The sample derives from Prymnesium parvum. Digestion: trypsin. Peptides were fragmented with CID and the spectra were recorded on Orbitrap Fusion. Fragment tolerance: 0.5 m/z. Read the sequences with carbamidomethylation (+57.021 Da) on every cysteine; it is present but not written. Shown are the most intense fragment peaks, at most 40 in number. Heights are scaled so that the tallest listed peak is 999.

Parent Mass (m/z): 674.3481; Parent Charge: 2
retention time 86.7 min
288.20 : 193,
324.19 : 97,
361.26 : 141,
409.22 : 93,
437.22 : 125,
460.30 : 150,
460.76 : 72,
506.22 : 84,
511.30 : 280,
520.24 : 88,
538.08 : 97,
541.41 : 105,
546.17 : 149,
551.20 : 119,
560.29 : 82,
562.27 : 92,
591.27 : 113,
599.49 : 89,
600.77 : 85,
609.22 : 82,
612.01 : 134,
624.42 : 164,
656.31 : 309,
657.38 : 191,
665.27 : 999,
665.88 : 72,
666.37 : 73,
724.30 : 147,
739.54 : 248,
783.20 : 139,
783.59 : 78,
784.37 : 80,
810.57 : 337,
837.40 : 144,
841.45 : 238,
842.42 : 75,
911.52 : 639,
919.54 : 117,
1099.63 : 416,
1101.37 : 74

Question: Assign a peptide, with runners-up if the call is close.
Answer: FTGMTADLPIGPK (confident, 99%)

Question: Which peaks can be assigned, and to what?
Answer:
511.30 y5
624.42 y6
739.54 y7
810.57 y8
911.52 y9
1099.63 y11
600.77 y12(2+)
437.22 b4
609.22 b6
724.30 b7
837.40 b8
361.26 y7-18(2+)
541.41 y11-18(2+)
288.20 b3-18
520.24 b5-18
591.27 b6-18
409.22 a4
665.27 prec-18(2+)

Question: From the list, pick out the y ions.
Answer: y5, y6, y7, y8, y9, y11 and y12.

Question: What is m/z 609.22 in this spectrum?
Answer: The peak at m/z 609.22 is assigned to b6, which represents the first 6 residues (FTGMTA), charge 1+.